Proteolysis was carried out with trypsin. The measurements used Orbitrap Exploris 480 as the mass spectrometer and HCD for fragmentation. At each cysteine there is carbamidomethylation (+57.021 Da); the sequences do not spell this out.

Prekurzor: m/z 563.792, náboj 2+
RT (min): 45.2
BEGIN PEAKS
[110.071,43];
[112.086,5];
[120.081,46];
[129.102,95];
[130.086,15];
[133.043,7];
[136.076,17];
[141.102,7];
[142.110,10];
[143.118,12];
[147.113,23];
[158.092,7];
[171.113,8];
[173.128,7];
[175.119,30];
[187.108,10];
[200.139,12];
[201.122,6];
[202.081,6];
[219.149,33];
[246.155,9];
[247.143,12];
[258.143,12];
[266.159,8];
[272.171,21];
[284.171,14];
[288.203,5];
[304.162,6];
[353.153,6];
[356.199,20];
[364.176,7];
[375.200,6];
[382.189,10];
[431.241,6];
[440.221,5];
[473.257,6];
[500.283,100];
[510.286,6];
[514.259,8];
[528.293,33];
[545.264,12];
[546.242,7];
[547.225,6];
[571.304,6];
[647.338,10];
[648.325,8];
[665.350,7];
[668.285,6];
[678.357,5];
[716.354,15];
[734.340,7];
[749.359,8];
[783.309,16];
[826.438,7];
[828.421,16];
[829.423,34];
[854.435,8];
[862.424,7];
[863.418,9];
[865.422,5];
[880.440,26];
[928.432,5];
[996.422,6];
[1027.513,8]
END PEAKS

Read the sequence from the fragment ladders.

The 2+ precursor at m/z 563.792 corresponds to a neutral mass of 1125.569 Da.

Here is the y series, read from the C-terminus and starting from water plus a proton (19.018):
y1 147.113: +128.095 = K
y2 284.171: +137.058 = H
y3 431.241: +147.070 = F
y4 528.293: +97.052 = P
y5 665.350: +137.057 = H
y7 880.440: +215.090 = a gap (could be N + T, or Q + S, in either order)
y8 1027.513: +147.073 = F
Going from the last y ion to the whole peptide (MH+): 99.06 = V

These singly charged ions give only part of the sequence: VF[215.090 Da]HPFHK.

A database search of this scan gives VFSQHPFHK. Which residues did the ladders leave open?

215.090 Da is SQ, whose residues add up to 215.091.
Its calculated mass is 1125.572 Da, and the precursor gives 1125.569.

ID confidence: 99%
Marked peaks:
| m/z | ion |
|---|---|
| 110.071 | immonium H |
| 120.081 | immonium F |
| 129.102 | y1-H2O |
| 130.086 | y1-NH3 |
| 147.113 | y1 |
| 219.149 | a2 |
| 247.143 | b2 |
| 266.159 | y2-H2O |
| 284.171 | y2 |
| 382.189 | int(HPF) |
| 431.241 | y3 |
| 510.286 | y4-H2O |
| 514.259 | y8^2 |
| 528.293 | y4 |
| 648.325 | y5-NH3 |
| 665.350 | y5 |
| 862.424 | y7-H2O |
| 863.418 | y7-NH3 |
| 880.440 | y7 |
| 1027.513 | y8 |